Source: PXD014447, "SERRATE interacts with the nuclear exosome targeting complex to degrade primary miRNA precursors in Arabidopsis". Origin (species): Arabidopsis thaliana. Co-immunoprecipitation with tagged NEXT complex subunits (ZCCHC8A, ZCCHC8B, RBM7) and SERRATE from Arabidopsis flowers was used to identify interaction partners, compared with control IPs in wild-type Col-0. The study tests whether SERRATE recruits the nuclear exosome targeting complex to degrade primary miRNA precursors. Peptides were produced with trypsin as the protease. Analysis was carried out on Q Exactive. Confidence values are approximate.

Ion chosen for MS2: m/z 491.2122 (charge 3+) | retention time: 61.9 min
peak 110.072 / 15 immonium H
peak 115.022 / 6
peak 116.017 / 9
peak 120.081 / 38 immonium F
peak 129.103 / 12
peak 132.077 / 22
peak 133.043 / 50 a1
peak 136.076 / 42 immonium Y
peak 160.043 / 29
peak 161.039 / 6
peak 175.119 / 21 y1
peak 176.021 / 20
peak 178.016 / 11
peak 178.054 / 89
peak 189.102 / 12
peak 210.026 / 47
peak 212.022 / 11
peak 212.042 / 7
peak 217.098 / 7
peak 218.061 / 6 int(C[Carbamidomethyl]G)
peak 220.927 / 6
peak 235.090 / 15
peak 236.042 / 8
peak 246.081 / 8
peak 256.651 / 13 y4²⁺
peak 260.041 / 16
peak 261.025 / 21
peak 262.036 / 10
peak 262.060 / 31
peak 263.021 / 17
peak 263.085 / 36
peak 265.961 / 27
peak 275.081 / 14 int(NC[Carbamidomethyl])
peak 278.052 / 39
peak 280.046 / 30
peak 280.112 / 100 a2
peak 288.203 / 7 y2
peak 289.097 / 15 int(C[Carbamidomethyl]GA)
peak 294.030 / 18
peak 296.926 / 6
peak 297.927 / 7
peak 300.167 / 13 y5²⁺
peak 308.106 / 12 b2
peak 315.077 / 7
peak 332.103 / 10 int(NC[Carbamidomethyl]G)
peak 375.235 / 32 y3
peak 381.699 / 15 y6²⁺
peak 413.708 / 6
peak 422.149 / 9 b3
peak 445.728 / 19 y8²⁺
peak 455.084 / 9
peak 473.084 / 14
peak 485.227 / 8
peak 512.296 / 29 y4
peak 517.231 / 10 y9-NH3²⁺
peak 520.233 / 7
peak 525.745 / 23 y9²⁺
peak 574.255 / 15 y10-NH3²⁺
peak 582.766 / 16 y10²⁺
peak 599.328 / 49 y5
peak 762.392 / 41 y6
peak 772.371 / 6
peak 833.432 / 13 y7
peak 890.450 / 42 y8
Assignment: C[Carbamidomethyl]FNC[Carbamidomethyl]GAYSHSIR (prob. 99%)
Modifications: carbamidomethylation on C1 and carbamidomethylation on C4 | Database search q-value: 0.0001 | Neutral mass: 1470.615 Da | Order not fixed by the main ion series: C1-F2